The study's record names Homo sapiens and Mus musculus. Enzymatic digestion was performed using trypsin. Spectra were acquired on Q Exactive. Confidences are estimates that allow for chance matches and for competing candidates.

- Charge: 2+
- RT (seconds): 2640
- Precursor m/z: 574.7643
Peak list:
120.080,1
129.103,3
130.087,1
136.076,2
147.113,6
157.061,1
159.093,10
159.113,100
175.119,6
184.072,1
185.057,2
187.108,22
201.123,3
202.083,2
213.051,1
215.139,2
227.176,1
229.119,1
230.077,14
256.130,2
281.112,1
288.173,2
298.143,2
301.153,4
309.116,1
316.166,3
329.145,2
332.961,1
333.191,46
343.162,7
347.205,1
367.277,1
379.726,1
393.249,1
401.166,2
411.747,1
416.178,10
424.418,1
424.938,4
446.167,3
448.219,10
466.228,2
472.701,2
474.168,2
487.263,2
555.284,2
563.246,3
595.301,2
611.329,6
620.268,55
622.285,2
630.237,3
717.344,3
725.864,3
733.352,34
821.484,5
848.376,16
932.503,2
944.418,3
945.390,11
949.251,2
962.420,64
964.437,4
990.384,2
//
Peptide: SVNDIGDDWK, confident
Calculated monoisotopic mass: 1147.5146 Da; Explained intensity: 83%; Bonds covered: 8 of 9; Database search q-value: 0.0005; Protein: Avidin (AVD, P02701); Residues: 126-135; Measured neutral mass: 1147.514 Da; Peptide ends: one end was not made by the enzyme
Matched peaks: 159.11 is a2, 962.42 is y8, 620.27 is y5, 333.19 is y2, 733.35 is y6, 187.11 is b2, 848.38 is y7, 230.08 is int ND, 945.39 is y8-NH3, 159.09 is immonium W, 416.18 is b4, 448.22 is y3, 343.16 is int NDI, 147.11 is y1, 301.15 is b3, 201.12 is int DI-CO, 129.10 is y1-H2O, 563.25 is y4, 316.17 is y2-NH3, 944.42 is y8-H2O, 329.15 is int VND, 202.08 is int ND-CO, 401.17 is int DIGD, 229.12 is int DI, 130.09 is y1-NH3